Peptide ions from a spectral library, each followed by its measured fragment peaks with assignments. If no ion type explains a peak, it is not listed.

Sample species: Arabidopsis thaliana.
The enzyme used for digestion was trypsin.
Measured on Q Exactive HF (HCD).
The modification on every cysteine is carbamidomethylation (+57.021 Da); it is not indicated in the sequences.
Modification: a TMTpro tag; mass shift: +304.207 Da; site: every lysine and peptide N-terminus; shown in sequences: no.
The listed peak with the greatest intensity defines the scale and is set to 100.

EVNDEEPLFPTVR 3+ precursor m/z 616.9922
102.055	51	Imm-E
112.087	5	Imm-R-NH3
120.081	27	Imm-F
158.092	12	y1-NH3+
175.119	36	y1+
181.097	5	internal PT-H2O
183.149	43	internal PL-CO
199.108	6	internal PT
201.123	5	internal TV
211.144	31	internal PL
217.082	6	internal DE-CO
230.077	9	internal ND
236.648	5	y4++
241.082	11	internal EE-H2O
245.077	12	internal DE
257.161	6	y2-NH3+
259.093	4	internal EE
274.188	4	y2+
305.214	12	intact tag
358.213	8	internal PLF
375.235	4	y3+
406.262	8	a1+
434.257	56	b1+
454.275	6	y4-H2O+
455.260	21	y4-NH3+
469.229	13	internal EEPL
472.287	65	y4+
505.329	7	a2+
515.314	7	b2-H2O+
533.326	35	b2+
602.329	9	y5-NH3+
619.355	55	y5+
647.367	26	b3+
732.440	26	y6+
762.394	55	b4+
812.471	5	y7-NH3+
829.492	100	y7+
863.440	8	a5+
891.436	25	b5+
958.536	8	y8+
992.486	8	a6+
1020.479	18	b6+
How sure: 99%